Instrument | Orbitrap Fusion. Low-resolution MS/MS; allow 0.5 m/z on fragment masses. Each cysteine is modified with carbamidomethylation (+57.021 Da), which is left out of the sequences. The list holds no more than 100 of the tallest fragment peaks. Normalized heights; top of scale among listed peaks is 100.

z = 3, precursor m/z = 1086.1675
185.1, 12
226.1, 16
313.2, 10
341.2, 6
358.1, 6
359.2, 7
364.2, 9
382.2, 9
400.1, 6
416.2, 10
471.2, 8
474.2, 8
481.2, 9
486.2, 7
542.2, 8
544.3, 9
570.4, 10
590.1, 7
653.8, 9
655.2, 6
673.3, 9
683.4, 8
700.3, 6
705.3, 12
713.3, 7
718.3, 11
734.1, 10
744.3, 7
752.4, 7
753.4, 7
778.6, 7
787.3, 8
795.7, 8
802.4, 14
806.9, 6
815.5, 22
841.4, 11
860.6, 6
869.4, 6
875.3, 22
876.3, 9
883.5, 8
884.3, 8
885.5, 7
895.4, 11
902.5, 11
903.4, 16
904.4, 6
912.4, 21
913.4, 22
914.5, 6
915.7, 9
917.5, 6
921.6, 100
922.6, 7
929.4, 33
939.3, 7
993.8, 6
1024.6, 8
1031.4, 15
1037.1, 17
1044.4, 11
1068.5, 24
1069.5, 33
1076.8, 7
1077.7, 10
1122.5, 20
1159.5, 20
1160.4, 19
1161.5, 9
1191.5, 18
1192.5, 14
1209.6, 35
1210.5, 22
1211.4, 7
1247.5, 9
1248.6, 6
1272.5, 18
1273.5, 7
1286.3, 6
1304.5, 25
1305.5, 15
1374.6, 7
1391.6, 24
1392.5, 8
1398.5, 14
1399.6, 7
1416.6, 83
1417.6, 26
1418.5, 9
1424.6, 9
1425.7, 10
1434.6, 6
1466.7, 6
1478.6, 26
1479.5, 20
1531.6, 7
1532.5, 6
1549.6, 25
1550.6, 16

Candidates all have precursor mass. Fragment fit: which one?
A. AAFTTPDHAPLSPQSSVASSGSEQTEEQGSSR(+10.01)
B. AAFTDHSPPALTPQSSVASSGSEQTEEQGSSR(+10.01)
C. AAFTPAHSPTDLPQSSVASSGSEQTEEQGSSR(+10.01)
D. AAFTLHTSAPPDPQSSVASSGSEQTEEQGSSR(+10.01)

(A)

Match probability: 99%
Interpreted peaks: 185.1: y1; 359.2: y3; 416.2: y4; 544.3: y5; 673.3: y6; 802.4: y7; 903.4: y8; 1031.4: y9; 1160.4: y10; 1247.5: y11; 1304.5: y12; 1391.6: y13; 1478.6: y14; 1549.6: y15; 1024.6: y20^2; 841.4: b8; 1122.5: b11; 1209.6: b12; 653.8: b13^2; 1434.6: b14; 718.3: b14^2; 341.2: y3-H2O; 655.2: y6-H2O; 1531.6: y15-H2O; 1424.6: y28-H2O^2; 474.2: b5-H2O; 1191.5: b12-H2O; 1416.6: b14-H2O; 884.3: a9 or y26-H2O^3; 904.4: y8 13C; 1161.5: y10 13C; 1192.5: b12-H2O 13C; 1210.5: b12 13C; 1248.6: y11 13C; 1305.5: y12 13C; 1392.5: y13 13C; 1417.6: b14-H2O 13C; 1479.5: y14 13C; 1550.6: y15 13C